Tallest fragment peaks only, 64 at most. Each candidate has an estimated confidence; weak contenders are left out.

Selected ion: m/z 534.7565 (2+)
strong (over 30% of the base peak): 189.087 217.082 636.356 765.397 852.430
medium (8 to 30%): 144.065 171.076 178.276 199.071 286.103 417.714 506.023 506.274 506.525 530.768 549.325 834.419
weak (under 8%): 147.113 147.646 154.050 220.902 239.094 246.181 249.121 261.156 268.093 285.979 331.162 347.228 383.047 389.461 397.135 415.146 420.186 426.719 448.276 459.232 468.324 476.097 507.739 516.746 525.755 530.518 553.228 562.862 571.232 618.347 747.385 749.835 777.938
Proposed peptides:
- DTSESTTTVK | 99%
Modifications: none
Molecular formula: C42H73N11O21
Share of listed intensity explained: 68%
Bonds covered: 8 of 9
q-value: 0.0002
Protein match: Isoform 9 of Erbin (ERBIN, Q96RT1-9)
Protein's organism: Homo sapiens
Residues whose order the peaks leave open: D1-T2
Interpreted peaks: 147.113 y_1, 246.181 y_2, 347.228 y_3, 448.276 y_4, 549.325 y_5, 636.356 y_6, 765.397 y_7, 852.430 y_8, 426.719 y_8 2+, 217.082 b_2, 618.347 y_6-H2O, 747.385 y_7-H2O, 834.419 y_8-H2O, 417.714 y_8-H2O 2+, 199.071 b_2-H2O, 286.103 b_3-H2O, 415.146 b_4-H2O, 189.087 a_2, 525.755 parent-H2O 2+

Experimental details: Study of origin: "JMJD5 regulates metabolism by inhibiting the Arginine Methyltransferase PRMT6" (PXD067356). Organisms in this study: Homo sapiens and Mus musculus. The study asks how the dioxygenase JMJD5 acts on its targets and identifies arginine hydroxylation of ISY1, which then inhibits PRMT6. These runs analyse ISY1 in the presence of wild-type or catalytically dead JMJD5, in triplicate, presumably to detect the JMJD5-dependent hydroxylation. Sample conditions: genotype: JMJD5 wild type. The digesting enzyme was trypsin. Instrument: Orbitrap Fusion Lumos, HCD.